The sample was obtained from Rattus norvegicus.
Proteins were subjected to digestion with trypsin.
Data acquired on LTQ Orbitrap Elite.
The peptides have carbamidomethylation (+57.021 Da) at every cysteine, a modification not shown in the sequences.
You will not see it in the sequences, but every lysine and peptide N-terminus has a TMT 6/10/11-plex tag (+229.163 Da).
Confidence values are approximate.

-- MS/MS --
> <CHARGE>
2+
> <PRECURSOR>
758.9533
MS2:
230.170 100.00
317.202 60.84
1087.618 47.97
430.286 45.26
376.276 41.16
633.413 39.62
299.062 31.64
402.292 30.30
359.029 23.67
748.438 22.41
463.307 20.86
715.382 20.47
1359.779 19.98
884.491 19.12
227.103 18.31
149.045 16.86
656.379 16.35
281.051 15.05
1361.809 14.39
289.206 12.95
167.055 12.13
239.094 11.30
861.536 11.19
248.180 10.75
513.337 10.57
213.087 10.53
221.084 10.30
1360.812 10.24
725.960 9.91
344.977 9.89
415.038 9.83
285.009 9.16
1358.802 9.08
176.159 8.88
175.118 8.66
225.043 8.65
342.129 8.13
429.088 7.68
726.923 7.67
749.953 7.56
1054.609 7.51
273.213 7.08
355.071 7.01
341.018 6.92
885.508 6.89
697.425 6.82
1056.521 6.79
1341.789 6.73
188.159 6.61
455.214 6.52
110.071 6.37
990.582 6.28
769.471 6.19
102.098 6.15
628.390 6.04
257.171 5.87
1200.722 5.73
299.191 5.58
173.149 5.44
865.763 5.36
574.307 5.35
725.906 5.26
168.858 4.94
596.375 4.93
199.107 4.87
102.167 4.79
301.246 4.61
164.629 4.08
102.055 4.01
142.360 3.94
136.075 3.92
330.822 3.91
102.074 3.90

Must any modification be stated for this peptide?
No, none.

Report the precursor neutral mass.
1515.892 Da; that is (m/z − 1.00728) times 2.

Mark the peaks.
376.28 (y1), 463.31 (y2), 633.41 (y4), 748.44 (y5), 1087.62 (y8), 317.20 (b1), 430.29 (b2), 656.38 (b4), 769.47 (b5), 884.49 (b6), 1054.61 (b8), 289.21 (a1), 402.29 (a2), 628.39 (a4), 749.95 (precursor-H2O++), 199.11 (internal-PE-CO), 227.10 (internal-PE), 455.21 (internal-PEID), 102.06 (immonium E), 230.17 (tag ion)

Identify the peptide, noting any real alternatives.
SLPEIDGLSK, 99%